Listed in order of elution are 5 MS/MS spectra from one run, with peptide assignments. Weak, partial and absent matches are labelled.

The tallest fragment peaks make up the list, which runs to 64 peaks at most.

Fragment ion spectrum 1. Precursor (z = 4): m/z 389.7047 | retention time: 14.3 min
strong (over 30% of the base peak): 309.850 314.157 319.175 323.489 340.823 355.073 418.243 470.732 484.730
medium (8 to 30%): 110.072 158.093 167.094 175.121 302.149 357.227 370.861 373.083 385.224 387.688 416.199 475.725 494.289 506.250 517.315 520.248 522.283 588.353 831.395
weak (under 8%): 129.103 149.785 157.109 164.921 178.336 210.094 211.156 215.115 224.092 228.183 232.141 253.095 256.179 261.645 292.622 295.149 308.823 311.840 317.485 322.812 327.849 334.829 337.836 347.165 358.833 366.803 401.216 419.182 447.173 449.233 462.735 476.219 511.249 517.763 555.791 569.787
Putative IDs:
1. RVEHHD[+57.0215]HAVVSGR (prob. 50%)
2. RVEHH[+57.0215]DHAVVSGR (prob. 15%)
3. RVEHHDH[+57.0215]AVVSGR (prob. 10%)
The peaks do not settle the modification site.
Peak assignments (top candidate): 175.121 -> y1+, 232.141 -> y2+, 319.175 -> y3+, 418.243 -> y4+, 517.315 -> y5+, 588.353 -> y6+, 449.233 -> y8++, 517.763 -> y9++, 256.179 -> b2+, 385.224 -> b3+, 522.283 -> b4+, 261.645 -> b4++, 831.395 -> b6+, 416.199 -> b6++, 484.730 -> b7++, 323.489 -> b7+++, 520.248 -> b8++, 347.165 -> b8+++, 569.787 -> b9++, 157.109 -> y1-H2O+, 158.093 -> y1-NH3+, 215.115 -> y2-NH3+, 302.149 -> y3-NH3+, 401.216 -> y4-NH3+, 475.725 -> b7-H2O++, 476.219 -> b7-NH3++, 511.249 -> b8-H2O++, 228.183 -> a2+, 357.227 -> a3+, 494.289 -> a4+, 110.072 -> imm H

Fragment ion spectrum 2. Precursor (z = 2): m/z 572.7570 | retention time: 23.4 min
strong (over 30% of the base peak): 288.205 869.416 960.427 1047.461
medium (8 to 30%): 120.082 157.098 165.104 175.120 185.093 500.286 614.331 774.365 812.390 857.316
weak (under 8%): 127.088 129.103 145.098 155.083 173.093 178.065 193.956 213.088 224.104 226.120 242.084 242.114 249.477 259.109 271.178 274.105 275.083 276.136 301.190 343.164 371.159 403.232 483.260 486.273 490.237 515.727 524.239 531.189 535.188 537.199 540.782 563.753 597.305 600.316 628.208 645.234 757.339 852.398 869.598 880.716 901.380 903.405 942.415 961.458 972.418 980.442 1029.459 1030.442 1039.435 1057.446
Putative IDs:
1. PSGEC[+57.0215]NPDLR (prob. 90%)
Modifications: carbamidomethylation on C5 | Intensity explained: 71%
Peak assignments: 175.120 -> y1+, 288.205 -> y2+, 403.232 -> y3+, 500.286 -> y4+, 614.331 -> y5+, 774.365 -> y6+, 903.405 -> y7+, 960.427 -> y8+, 1047.461 -> y9+, 524.239 -> y9++, 185.093 -> b2+, 242.114 -> b3+, 371.159 -> b4+, 531.189 -> b5+, 645.234 -> b6+, 857.316 -> b8+, 271.178 -> y2-NH3+, 483.260 -> y4-NH3+, 597.305 -> y5-NH3+, 757.339 -> y6-NH3+, 942.415 -> y8-H2O+, 1029.459 -> y9-H2O+, 1030.442 -> y9-NH3+, 224.104 -> b3-H2O+, 628.208 -> b6-NH3+, 157.098 -> a2+, 343.164 -> a4+, 563.753 -> precursor-H2O++, 213.088 -> PD internal, 274.105 -> SGE internal, 275.083 -> C[+57.0215]N internal

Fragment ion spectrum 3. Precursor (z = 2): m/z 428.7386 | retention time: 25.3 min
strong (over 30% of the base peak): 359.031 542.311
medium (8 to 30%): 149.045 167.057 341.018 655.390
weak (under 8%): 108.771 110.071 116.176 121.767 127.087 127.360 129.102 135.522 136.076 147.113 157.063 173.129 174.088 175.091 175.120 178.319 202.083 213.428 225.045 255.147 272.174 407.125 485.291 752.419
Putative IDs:
1. NSLGVNPR (prob. 99%)
Modifications: none | Intensity explained: 26% | Protein's organism: Homo sapiens
Peak assignments: 175.120 -> y1+, 272.174 -> y2+, 485.291 -> y4+, 542.311 -> y5+, 655.390 -> y6+, 202.083 -> b2+, 255.147 -> y2-NH3+, 174.088 -> a2+

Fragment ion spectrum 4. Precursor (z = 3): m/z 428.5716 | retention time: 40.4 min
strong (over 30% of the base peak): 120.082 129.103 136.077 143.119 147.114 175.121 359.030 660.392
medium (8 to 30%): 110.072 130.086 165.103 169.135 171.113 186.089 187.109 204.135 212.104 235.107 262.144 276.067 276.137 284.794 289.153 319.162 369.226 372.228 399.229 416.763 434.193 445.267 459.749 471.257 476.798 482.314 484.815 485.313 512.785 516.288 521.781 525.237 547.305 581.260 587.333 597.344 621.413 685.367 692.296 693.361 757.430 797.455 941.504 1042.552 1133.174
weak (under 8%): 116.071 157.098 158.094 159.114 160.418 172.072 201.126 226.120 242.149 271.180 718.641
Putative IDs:
1. VAATGSHLC[+57.0215]VLR (prob. 99%)
Modifications: carbamidomethylation on C9 | Intensity explained: 26% | Protein's organism: Homo sapiens
Peak assignments: 175.121 -> y1+, 547.305 -> y4+, 660.392 -> y5+, 797.455 -> y6+, 399.229 -> y6++, 941.504 -> y8+, 471.257 -> y8++, 1042.552 -> y9+, 521.781 -> y9++, 171.113 -> b2+, 242.149 -> b3+, 158.094 -> y1-NH3+, 271.180 -> y2-NH3+, 143.119 -> a2+, 110.072 -> imm H

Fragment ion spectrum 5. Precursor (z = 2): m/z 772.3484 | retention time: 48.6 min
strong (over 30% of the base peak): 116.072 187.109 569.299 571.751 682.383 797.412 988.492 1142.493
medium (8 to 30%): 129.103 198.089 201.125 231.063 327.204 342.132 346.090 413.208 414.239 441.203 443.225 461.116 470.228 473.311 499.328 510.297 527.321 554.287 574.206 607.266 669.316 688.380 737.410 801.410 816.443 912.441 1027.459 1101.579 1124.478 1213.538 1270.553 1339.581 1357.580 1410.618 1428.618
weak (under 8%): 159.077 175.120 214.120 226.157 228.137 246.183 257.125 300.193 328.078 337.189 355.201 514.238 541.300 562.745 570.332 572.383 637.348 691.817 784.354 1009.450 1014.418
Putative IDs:
1. KPEDVLDDDDAGSAP (prob. 99%)
Modifications: none | Intensity explained: 67% | Protein's organism: Homo sapiens
Peak assignments: 116.072 -> y1+, 187.109 -> y2+, 226.157 -> b2+, 355.201 -> b3+, 470.228 -> b4+, 569.299 -> b5+, 682.383 -> b6+, 797.412 -> b7+, 912.441 -> b8+, 1027.459 -> b9+, 514.238 -> b9++, 1142.493 -> b10+, 571.751 -> b10++, 1213.538 -> b11+, 607.266 -> b11++, 1270.553 -> b12+, 1357.580 -> b13+, 1428.618 -> b14+, 337.189 -> b3-H2O+, 1009.450 -> b9-H2O+, 1124.478 -> b10-H2O+, 562.745 -> b10-H2O++, 1339.581 -> b13-H2O+, 1410.618 -> b14-H2O+, 327.204 -> a3+, 541.300 -> a5+, 159.077 -> SA internal, 231.063 -> DD internal, 342.132 -> PED internal, 346.090 -> DDD internal, 441.203 -> PEDV internal, 461.116 -> DDDD internal, 554.287 -> PEDVL internal, 669.316 -> PEDVLD internal

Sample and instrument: Sample from Homo sapiens. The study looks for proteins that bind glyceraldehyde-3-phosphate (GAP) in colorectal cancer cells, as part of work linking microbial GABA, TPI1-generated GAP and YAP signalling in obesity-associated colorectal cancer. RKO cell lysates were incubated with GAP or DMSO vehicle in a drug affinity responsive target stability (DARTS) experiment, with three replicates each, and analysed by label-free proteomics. Sample details: strain: RKO; material: cell lysate; health: colorectal cancer; treatment: glyceraldehyde 3-phosphate. Proteins were digested with trypsin. Setup: Orbitrap Fusion Lumos, HCD.